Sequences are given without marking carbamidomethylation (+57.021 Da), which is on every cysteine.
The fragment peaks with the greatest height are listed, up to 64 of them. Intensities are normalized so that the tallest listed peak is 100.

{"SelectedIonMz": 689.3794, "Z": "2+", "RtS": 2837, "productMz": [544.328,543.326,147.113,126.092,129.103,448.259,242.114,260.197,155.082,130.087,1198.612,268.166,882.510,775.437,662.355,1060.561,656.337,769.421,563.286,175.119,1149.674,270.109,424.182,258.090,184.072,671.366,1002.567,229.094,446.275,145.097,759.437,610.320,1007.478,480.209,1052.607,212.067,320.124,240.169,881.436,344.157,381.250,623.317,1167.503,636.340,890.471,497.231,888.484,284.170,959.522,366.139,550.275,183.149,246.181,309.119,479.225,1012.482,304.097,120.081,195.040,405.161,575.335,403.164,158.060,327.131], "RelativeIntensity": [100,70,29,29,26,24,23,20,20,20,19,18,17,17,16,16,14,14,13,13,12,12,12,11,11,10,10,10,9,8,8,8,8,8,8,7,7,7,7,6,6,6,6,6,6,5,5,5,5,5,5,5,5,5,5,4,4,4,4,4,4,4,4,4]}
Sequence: NNPGILISGHDLK
Reliability: 0.99
Monoisotopic mass: 1376.7412 Da; Mass error: +2.2 ppm; Bonds covered: 7 of 12; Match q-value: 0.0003; Measured neutral mass: 1376.744 Da; Stretches of unproven order: G4-I5, S8-D11
Identified fragments:
y1: 147.113
y2: 260.197
y6: 656.337
y7: 769.421
y8: 882.510
y10: 1052.607
y11: 1149.674
y11++: 575.335
b2: 229.094
y1-H2O: 129.103
y1-NH3: 130.087
b2-NH3: 212.067
b3-NH3: 309.119
b4-NH3: 366.139
b5-NH3: 479.225
PGI internal: 268.166
PGIL internal: 381.250

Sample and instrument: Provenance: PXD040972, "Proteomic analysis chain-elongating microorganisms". Sample details: organism: Clostridium kluyveri-dominated enrichment culture; material: cell pellet; medium: mineral medium. Digested with trypsin. Acquisition: HCD on Q Exactive.